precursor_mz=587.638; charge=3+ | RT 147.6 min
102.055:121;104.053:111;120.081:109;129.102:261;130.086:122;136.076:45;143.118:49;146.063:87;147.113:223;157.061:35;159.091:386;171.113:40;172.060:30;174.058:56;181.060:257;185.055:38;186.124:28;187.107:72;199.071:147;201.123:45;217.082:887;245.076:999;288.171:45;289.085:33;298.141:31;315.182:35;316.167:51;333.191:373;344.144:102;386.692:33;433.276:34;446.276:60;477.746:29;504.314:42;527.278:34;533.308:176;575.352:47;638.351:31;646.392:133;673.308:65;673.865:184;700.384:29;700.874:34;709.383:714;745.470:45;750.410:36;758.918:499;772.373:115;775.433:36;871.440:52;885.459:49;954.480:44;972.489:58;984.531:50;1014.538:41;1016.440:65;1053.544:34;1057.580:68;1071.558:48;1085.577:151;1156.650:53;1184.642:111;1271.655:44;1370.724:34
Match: DEVAARMNEVISLWK (almost certain, 99%)
Modifications: none
Chemical formula: C77H125N21O24S
Theoretical neutral mass: 1759.8927 Da
Matched intensity: 71%
Cleavages seen: 10 of 14
Taxon: Homo sapiens
Order taken from the database: D1-E2, R6-E9
Peak assignments:
102.055:121 E immonium;104.053:111 M immonium;120.081:109 unknown;129.102:261 y1-H2O;130.086:122 y1-NH3;136.076:45 unknown;143.118:49 internal VA-CO;146.063:87 unknown;147.113:223 y1;157.061:35 unknown;159.091:386 W immonium;171.113:40 internal VA;172.060:30 unknown;174.058:56 unknown;181.060:257 unknown;185.055:38 unknown;186.124:28 unknown;187.107:72 unknown;199.071:147 unknown;201.123:45 internal IS;217.082:887 a2;245.076:999 b2;288.171:45 unknown;289.085:33 unknown;298.141:31 unknown;315.182:35 y2-H2O;316.167:51 y2-NH3;333.191:373 y2;344.144:102 b3;386.692:33 unknown;433.276:34 unknown;446.276:60 y3;477.746:29 unknown;504.314:42 unknown;527.278:34 unknown;533.308:176 y4;575.352:47 unknown;638.351:31 y10 2+;646.392:133 y5;673.308:65 unknown;673.865:184 y11 2+;700.384:29 y12-H2O 2+;700.874:34 y12-NH3 2+;709.383:714 y12 2+;745.470:45 unknown;750.410:36 y13-NH3 2+;758.918:499 y13 2+;772.373:115 unknown;775.433:36 unknown;871.440:52 unknown;885.459:49 unknown;954.480:44 unknown;972.489:58 unknown;984.531:50 unknown;1014.538:41 unknown;1016.440:65 b9;1053.544:34 unknown;1057.580:68 unknown;1071.558:48 unknown;1085.577:151 unknown;1156.650:53 unknown;1184.642:111 unknown;1271.655:44 unknown;1370.724:34 unknown

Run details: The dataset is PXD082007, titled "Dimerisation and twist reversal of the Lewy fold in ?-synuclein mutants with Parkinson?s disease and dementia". organism=Homo sapiens. Sample conditions: material: brain; extract: sarkosyl-insoluble fraction; method: label-free LC-MS/MS, Q Exactive Plus. The enzyme used for digestion was trypsin. Fragmentation was carried out by HCD.